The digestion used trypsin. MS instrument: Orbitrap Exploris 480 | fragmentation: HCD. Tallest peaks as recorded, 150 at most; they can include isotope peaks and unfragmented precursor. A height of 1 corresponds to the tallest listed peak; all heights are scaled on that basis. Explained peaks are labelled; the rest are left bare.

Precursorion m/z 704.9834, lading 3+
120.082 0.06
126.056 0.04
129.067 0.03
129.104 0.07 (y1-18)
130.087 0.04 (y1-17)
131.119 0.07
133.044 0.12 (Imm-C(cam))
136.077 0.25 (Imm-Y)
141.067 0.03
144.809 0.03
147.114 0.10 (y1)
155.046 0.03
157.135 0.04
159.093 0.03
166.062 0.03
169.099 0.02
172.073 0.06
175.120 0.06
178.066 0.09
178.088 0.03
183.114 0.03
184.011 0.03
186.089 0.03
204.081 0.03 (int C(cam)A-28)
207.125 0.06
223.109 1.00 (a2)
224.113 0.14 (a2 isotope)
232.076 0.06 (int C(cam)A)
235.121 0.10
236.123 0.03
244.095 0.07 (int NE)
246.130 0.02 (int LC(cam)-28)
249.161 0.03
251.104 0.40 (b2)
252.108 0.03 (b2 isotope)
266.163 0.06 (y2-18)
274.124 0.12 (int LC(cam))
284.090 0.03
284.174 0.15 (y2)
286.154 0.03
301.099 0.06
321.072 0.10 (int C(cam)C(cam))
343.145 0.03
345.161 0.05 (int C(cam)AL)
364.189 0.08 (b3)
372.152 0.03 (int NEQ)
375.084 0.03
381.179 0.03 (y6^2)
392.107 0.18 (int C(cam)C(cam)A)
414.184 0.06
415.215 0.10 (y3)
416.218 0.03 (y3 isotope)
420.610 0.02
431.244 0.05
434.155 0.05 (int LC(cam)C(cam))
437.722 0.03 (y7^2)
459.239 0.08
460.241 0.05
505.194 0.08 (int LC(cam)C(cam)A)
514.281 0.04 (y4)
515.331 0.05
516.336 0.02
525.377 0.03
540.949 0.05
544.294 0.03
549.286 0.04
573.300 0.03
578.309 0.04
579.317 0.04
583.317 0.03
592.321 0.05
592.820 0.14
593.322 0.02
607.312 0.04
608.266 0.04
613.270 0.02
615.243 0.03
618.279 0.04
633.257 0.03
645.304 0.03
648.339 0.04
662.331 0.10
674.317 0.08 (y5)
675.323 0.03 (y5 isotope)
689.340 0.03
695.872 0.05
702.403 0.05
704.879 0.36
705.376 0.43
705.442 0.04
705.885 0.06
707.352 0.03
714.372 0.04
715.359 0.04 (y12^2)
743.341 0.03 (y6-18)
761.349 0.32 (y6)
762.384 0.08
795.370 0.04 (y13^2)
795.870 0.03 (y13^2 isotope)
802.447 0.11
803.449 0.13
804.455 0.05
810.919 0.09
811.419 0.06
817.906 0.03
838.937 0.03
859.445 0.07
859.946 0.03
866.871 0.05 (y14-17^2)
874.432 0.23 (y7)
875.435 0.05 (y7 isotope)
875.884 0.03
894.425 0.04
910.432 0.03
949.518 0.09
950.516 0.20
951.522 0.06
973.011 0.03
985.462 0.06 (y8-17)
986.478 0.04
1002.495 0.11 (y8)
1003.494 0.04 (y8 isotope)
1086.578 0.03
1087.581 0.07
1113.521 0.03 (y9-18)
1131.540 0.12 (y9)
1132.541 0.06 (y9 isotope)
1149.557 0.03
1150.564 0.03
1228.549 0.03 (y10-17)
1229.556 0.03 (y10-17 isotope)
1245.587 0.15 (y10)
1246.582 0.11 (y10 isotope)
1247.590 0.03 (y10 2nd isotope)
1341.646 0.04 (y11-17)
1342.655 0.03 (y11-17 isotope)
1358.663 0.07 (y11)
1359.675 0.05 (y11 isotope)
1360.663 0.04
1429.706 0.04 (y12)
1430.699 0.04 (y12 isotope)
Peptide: SYLC(cam)C(cam)ALNEQLSC(cam)VMHK
Chance of being right: 0.99
Mods: carbamidomethylation on C4, carbamidomethylation on C5 and carbamidomethylation on C13 | Formula: C87H141N25O28S4 | Precursor mass error: +1.1 ppm | Bond coverage: 15 of 16 | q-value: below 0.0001 | Neutral mass: 2111.928 Da | Stretches of unproven order: S1-Y2